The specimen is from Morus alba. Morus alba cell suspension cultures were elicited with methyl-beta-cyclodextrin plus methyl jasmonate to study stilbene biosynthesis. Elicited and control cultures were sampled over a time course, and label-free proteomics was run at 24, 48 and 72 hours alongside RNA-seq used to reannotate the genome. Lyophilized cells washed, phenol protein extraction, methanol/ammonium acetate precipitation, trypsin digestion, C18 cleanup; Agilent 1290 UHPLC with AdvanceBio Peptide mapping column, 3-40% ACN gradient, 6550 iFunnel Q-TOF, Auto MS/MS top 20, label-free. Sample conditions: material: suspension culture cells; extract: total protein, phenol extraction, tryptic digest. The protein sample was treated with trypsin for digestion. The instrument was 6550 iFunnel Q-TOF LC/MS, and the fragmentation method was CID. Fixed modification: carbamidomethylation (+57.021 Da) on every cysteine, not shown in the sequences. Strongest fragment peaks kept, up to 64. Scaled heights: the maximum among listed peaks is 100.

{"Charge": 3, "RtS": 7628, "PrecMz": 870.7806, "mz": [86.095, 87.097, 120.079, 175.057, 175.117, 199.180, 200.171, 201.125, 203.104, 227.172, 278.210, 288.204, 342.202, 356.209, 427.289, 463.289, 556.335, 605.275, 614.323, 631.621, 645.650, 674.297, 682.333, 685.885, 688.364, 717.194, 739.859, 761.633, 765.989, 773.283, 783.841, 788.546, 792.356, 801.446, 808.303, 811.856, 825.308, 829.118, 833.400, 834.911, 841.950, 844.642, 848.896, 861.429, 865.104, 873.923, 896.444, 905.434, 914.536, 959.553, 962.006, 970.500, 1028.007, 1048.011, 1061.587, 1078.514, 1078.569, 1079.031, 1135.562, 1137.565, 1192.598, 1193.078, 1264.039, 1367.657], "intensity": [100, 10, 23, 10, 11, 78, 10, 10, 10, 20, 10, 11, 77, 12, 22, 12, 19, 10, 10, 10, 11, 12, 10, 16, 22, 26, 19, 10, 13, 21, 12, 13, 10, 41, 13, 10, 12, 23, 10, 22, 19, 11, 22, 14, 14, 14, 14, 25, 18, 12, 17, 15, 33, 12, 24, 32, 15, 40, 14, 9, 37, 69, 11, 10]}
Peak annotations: 86.10 L/I immonium, 87.10 L/I immonium isotope, 120.08 F immonium, 175.12 y1, 199.18 a2, 227.17 b2, 288.20 y2, 342.20 b3, 556.34 b5, 688.36 y6, 801.45 y7, 865.10 prec-NH3+++, 914.54 y8, 970.50 y17++, 1028.01 y18++, 1061.59 y9, 1078.51 y19++, 1192.60 y21++
Candidate sequences: {"LLDITDEQTALQDAFLLADDVLR and a sodium ion in place of a proton (+21.982 Da), position not fixed by the fragments": "fairly confident"}
Source protein: Cell division protein FtsZ-1-like protein (L484_014029, W9RBJ2)
Location: 227-249
Measured neutral mass: 2609.320 Da